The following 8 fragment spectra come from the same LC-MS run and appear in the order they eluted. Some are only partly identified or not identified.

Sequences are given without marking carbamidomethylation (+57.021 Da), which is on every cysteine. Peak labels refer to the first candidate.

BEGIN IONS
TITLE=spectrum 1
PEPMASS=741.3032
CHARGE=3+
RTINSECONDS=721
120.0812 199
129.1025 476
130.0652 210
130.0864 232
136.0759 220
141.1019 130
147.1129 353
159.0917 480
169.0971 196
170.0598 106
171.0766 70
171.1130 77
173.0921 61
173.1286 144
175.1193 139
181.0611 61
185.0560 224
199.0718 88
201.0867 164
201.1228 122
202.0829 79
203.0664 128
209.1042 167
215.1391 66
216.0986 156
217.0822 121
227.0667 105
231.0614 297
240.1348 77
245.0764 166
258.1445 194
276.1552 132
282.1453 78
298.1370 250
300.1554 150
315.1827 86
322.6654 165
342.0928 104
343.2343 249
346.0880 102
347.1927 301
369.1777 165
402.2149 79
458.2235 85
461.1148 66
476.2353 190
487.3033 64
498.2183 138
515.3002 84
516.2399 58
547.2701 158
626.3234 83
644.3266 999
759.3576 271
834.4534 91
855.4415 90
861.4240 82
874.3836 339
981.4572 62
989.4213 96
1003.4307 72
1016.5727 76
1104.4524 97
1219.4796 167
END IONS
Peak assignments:
147.11	y1 +K
276.16	y2 +E
347.19	y3 +A
476.24	y4 +E
547.27	y5 +A
644.33	y6 +P
322.67	y6(2+)
1003.43	y9 +EDD
315.18	b2 +KW
402.21	b3 +S
515.30	b4 +L
759.36	b6 +ED
874.38	b7 +D
989.42	b8 +D
1104.45	b9 +D
1219.48	b10 +D
129.10	y1-H2O
130.09	y1-NH3
258.14	y2-H2O
458.22	y4-H2O
626.32	b5-H2O
487.30	a4
141.10	int. PA-CO
169.10	int. PA
173.09	int. AE-CO
173.13	int. SL-CO
201.09	int. AE
201.12	int. SL
203.07	int. DD-CO
217.08	int. ED-CO
227.07	int. ED-H2O
231.06	int. DD
245.08	int. ED
346.09	int. DDD
369.18	int. PAEA
461.11	int. DDDD
498.22	int. PAEAE
159.09	immonium W
Rank 1: KWSLEDDDDDEDDPAEAEK (99%)
Calculated monoisotopic mass: 2220.8819 Da; Matched intensity: 69%; Neutral mass: 2220.888 Da

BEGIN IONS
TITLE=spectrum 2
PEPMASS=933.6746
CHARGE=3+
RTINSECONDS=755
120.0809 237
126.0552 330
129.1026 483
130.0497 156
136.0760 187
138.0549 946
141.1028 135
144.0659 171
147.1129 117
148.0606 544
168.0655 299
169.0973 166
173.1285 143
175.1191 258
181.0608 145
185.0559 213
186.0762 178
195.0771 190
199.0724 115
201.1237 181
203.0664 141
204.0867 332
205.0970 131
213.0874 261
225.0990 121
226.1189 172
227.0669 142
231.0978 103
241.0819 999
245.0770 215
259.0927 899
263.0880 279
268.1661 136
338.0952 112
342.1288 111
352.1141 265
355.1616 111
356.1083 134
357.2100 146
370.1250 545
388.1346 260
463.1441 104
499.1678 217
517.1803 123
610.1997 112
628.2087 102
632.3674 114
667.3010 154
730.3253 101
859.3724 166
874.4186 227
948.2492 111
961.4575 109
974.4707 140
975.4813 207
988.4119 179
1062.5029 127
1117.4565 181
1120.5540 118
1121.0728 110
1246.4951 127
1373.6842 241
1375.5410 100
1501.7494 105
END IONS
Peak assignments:
148.06	y1 +E
263.09	y2 +D
357.21	b3 +KVE
730.33	b6 +EED
859.37	b7 +E
988.41	b8 +E
1117.46	b9 +E
1246.50	b10 +E
1375.54	b11 +E
130.05	y1-H2O
245.08	y2-H2O
Rank 1: KVEEEDEEEEEEEEEEEEEEDE (90%)
Calculated monoisotopic mass: 2797.9945 Da; Matched intensity: 16%; Neutral mass: 2798.002 Da

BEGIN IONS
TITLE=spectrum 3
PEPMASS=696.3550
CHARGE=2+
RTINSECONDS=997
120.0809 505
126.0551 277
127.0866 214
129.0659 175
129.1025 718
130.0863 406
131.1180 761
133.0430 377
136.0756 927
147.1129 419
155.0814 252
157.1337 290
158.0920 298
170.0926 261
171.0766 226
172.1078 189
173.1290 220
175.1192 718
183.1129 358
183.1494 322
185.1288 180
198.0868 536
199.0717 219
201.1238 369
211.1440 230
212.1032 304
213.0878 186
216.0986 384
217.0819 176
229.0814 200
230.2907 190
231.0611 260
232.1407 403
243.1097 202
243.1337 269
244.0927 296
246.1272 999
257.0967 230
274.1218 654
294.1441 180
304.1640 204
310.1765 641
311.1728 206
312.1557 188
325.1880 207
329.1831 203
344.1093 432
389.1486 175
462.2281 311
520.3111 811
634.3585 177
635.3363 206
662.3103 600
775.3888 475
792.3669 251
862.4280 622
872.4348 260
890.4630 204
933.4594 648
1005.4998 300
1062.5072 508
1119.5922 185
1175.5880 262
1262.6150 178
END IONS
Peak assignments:
175.12	y1 +R
232.14	y2 +G
462.23	y4 +TE
662.31	y6 +AE
775.39	y7 +L
862.43	y8 +S
933.46	y9 +A
1062.51	y10 +E
1175.59	y11 +L
1262.62	y12 +S
216.10	b2 +QS
329.18	b3 +L
158.09	y1-NH3
198.09	b2-H2O
199.07	b2-NH3
311.17	b3-H2O
312.16	b3-NH3
Rank 1: QSLEASLAETEGR selected as M+1 (90%)
Calculated monoisotopic mass: 1389.6736 Da; Matched intensity: 30%; Neutral mass: 1390.695 Da (M+1 peak)

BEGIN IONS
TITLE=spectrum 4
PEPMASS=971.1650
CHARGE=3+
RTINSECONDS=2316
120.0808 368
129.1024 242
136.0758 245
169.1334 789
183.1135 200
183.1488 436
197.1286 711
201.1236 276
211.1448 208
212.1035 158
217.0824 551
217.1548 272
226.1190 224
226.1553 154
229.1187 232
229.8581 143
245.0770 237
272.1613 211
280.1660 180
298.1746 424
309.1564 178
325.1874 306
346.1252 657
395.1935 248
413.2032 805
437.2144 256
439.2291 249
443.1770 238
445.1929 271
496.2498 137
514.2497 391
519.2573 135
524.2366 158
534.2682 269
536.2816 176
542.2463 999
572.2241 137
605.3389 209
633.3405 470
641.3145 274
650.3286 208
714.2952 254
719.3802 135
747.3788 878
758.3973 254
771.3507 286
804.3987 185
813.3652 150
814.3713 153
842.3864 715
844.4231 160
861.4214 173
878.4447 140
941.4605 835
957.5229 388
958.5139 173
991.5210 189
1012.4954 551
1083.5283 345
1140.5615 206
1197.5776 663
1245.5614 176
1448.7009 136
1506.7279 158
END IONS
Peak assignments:
217.15	y2 +VV
758.40	y7
226.16	b2 +KP
771.35	b7
842.39	b8 +A
941.46	b9 +V
1012.50	b10 +A
1083.53	b11 +A
1140.56	b12 +G
1197.58	b13 +G
1448.70	b16 +PPG
212.10	int. GGP
280.17	int. PVT-H2O
298.17	int. PVT
309.16	int. GGPP
325.19	int. PQV
346.13	int. SEE
413.20	int. PVTD
437.21	int. PGGPQ
439.23	int. PQVN
443.18	int. PSEE
445.19	int. VTDE
534.27	int. PPGGPQ
536.28	int. PQVNP
542.25	int. PVTDE
572.22	int. PSEEE
641.31	int. PVTDEV
Rank 1: KPSEEEAAVAAGGPPGGPQVNPIPVTDEVV (90%)
Calculated monoisotopic mass: 2910.4611 Da; Matched intensity: 49%; Neutral mass: 2910.473 Da

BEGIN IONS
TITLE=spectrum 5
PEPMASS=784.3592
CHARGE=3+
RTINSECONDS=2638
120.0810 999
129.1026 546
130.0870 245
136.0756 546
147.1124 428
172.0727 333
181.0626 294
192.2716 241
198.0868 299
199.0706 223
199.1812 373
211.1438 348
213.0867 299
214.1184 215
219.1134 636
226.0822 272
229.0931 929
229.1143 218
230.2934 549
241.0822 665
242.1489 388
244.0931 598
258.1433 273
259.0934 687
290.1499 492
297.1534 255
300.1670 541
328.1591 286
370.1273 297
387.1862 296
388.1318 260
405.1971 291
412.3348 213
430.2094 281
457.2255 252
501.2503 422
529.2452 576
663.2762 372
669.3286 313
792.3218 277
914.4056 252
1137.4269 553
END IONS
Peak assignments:
147.11	y1 +K
405.20	y3 +EE
663.28	y5 +EE
792.32	y6 +E
1137.43	y9 +SEE
229.09	b3 +GGN
328.16	b4 +V
129.10	y1-H2O
130.09	y1-NH3
258.14	y2-H2O
387.19	y3-H2O
457.23	b5-H2O
529.25	b6-NH3
300.17	a4
290.15	int. FAA
388.13	int. EEE
120.08	immonium F
Rank 1: GGNVFAALIQDQSEEEEEEEK (90%)
Calculated monoisotopic mass: 2350.0448 Da; Matched intensity: 45%; Neutral mass: 2350.056 Da

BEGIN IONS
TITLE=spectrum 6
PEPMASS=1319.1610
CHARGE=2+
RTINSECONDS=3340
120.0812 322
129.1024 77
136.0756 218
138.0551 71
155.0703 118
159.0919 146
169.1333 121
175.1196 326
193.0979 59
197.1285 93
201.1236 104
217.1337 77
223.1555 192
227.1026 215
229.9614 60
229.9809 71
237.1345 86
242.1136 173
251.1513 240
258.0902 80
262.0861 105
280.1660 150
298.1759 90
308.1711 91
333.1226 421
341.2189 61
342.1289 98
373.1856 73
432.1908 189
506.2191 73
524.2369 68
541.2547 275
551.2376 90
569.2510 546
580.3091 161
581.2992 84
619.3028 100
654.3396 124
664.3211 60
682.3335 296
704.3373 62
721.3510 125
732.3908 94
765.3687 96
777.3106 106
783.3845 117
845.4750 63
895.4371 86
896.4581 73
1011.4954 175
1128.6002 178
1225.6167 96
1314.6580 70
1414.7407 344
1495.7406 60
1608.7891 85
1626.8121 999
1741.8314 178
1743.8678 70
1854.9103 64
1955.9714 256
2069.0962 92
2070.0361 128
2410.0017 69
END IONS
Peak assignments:
175.12	y1 +R
506.22	y4 +SED
619.30	y5 +L
732.39	y6 +I
845.48	y7 +L
1128.60	y9 +PW
1414.74	y12 +TAN
1626.81	y14 +PD
1741.83	y15 +D
1854.91	y16 +L
1955.97	y17 +T
262.09	b2 +TC
333.12	b3 +A
432.19	b4 +V
569.25	b5 +H
682.33	b6 +I
783.38	b7 +T
896.46	b8 +L
1011.50	b9 +D
1225.62	y10-NH3
1608.79	y14-H2O
551.24	b5-H2O
664.32	b6-H2O
541.25	a5
654.34	a6
201.12	int. LS
223.16	int. HI-CO
237.13	int. VH
251.15	int. HI
308.17	int. AVH
159.09	immonium W
Rank 1: TCAVHITLDPDTANPWLILSEDR (99%)
Calculated monoisotopic mass: 2636.2905 Da; Matched intensity: 64%; Neutral mass: 2636.307 Da

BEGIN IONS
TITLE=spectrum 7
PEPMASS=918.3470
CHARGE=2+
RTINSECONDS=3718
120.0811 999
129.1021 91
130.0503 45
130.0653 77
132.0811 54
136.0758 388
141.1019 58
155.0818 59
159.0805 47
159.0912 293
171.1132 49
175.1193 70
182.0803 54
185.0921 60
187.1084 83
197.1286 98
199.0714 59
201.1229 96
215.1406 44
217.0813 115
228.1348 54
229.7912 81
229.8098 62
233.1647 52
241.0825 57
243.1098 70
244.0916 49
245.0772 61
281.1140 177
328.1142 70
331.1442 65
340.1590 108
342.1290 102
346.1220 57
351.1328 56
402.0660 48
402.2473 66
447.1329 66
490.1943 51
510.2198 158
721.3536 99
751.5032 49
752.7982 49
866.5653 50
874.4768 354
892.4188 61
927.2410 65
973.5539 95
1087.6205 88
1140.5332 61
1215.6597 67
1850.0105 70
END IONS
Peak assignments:
281.11	y2 +FD
346.12	b3 +EES
241.08	b2-H2O
328.11	b3-H2O
447.13	int. SDED
120.08	immonium F
Rank 1: EESEESDEDMGFGLFD (60%); else anything else (40%)
Neutral mass: 1834.679 Da

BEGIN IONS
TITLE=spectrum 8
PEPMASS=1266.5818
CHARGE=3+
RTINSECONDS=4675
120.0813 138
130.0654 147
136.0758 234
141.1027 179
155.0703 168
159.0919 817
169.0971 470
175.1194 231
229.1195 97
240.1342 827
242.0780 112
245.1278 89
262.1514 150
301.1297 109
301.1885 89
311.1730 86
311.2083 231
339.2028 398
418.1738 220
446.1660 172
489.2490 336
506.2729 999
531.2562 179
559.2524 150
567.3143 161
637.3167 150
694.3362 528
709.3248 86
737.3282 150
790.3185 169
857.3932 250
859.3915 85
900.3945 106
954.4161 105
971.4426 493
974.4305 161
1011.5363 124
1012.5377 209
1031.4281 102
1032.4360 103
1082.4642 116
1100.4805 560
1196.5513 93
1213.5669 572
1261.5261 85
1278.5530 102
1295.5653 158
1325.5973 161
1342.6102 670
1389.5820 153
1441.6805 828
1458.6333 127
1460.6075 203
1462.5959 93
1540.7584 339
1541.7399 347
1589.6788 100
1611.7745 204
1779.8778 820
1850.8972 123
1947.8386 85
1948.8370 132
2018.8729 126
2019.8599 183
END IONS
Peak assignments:
175.12	y1 +R
262.15	y2 +S
506.27	y4 +PF
637.32	y5 +M
694.34	y6 +G
857.39	y7 +Y
971.44	y8 +N
1100.48	y9 +E
1213.57	y10 +L
1342.61	y11 +E
1441.68	y12 +V
1540.76	y13 +V
1611.77	y14 +A
1779.88	y16 +PA
1850.90	y17 +A
446.17	b4
559.25	b5 +L
1295.57	b12
1458.63	b13 +Y
1589.68	b14 +M
1947.84	b17 +TEQ
2018.87	b18 +A
245.13	y2-NH3
489.25	y4-NH3
954.42	y8-NH3
1082.46	y9-H2O
1196.55	y10-NH3
1325.60	y11-NH3
242.08	b3-H2O
1278.55	b12-NH3
418.17	a4
531.26	a5
141.10	int. AP-CO
169.10	int. AP
229.12	int. VE
240.13	int. APA
301.13	int. HY
311.17	int. APAA
339.20	int. PAAV
567.31	int. PAAVVE
120.08	immonium F
136.08	immonium Y
159.09	immonium W
1948.84	b17 13C
2019.86	b18 13C
Rank 1: GSDWLGDQDAIHYMTEQAPAAVVELENYGMPFSR (99%)
Calculated monoisotopic mass: 3796.7138 Da; Matched intensity: 82%; Neutral mass: 3796.724 Da

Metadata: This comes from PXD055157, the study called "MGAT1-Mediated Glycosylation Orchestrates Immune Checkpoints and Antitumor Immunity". This one is from Homo sapiens. Sample details: strain: MDA-MB-468; material: cell lysate; extract: anti-Flag immunopurification, on-bead digest. The protease used was trypsin. These are HCD spectra acquired on Q Exactive Plus.